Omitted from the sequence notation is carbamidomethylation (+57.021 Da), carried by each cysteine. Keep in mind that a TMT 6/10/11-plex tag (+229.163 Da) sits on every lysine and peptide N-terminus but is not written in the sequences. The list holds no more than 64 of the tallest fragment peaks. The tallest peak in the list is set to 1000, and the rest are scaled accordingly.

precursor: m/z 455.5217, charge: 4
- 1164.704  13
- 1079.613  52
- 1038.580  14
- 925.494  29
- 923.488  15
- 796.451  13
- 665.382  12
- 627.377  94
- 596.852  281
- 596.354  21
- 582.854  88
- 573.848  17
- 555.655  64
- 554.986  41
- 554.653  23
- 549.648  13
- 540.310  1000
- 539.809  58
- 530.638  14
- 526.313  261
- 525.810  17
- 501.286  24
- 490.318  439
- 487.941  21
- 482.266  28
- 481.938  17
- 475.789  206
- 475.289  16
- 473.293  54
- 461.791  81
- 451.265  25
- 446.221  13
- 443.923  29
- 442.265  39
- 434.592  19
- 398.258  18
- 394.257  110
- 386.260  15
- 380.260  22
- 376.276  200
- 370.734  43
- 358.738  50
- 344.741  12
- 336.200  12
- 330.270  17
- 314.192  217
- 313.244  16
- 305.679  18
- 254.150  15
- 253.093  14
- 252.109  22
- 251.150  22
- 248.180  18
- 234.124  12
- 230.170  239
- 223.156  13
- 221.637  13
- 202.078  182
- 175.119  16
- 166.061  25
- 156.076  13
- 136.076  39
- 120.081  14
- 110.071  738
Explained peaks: 376.276 (y1 +K), 490.318 (y2 +N), 627.377 (y3 +H), 314.192 (y3++), 370.734 (y4++ +I), 358.738 (b2++ +KE), 394.257 (b3++ +A), 475.789 (b4++ +Y), 1079.613 (b5 +E), 540.310 (b5++), 596.852 (b6++ +I), 665.382 (b7++ +H), 443.923 (b7+++), 481.938 (b8+++ +N), 473.293 (y2-NH3), 305.679 (y3-NH3++), 451.265 (precursor-NH3++++), 223.156 (int(IH-CO)), 251.150 (int(IH)), 252.109 (int(HN)), 110.071 (imm H), 136.076 (imm Y), 230.170 (intact tag)
Top hit: KEAYEIHNK - 0.99
Modified residues: only the fixed ones | Calculated mass: 1818.0608 Da | Mass error: -1.7 ppm | Intensity explained: 74% | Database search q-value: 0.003 | Source protein: 4-hydroxy-tetrahydrodipicolinate synthase (dapA, A0A1Z3W8C1) | Termini: one end was not made by the enzyme | Order not fixed by the main ion series: K1-E2

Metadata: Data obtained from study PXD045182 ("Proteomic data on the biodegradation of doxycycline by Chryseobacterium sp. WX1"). The analysed material came from Chryseobacterium sp. P567. Sample details: strain: WX1; material: cells; time: 24 h; medium: doxycycline degradation medium. Enzyme used for proteolysis: trypsin. Mass spectrometer Orbitrap Exploris 480, fragmentation HCD.